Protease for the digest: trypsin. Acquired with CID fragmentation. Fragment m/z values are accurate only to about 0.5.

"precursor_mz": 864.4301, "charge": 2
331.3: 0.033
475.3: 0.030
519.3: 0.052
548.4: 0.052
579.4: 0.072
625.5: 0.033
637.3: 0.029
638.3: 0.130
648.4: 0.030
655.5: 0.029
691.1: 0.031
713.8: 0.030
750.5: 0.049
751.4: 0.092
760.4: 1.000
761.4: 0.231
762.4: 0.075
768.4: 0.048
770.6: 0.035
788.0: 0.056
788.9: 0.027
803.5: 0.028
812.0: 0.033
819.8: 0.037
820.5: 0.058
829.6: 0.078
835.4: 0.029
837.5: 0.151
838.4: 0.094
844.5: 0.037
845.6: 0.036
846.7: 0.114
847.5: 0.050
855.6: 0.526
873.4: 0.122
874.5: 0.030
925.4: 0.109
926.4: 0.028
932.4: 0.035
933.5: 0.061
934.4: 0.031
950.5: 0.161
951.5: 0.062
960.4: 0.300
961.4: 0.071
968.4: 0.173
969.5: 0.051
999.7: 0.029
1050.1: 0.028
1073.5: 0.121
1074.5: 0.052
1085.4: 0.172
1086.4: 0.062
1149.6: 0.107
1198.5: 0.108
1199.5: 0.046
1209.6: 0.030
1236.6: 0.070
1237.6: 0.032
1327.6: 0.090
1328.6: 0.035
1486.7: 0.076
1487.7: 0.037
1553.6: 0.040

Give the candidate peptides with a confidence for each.
QISYYLSLPDNVC(+57.02)R (fairly confident, 90%)

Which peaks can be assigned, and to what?
475.3 is b4-17; 548.4 is y4; 637.3 is b5-18; 638.3 is b5-17; 750.5 is b6-18; 751.4 is b6-17; 760.4 is y6; 761.4 is y6 13C; 768.4 is b6; 837.5 is b7-18; 838.4 is b7-18 13C; 855.6 is precursor-18^2; 873.4 is y7; 874.5 is y7 13C; 950.5 is b8-18; 960.4 is y8; 961.4 is y8 13C; 968.4 is b8; 969.5 is b8 13C; 1073.5 is y9; 1074.5 is y9 13C; 1236.6 is y10; 1237.6 is y10 13C; 1486.7 is y12; 1487.7 is y12 13C; 1553.6 is b13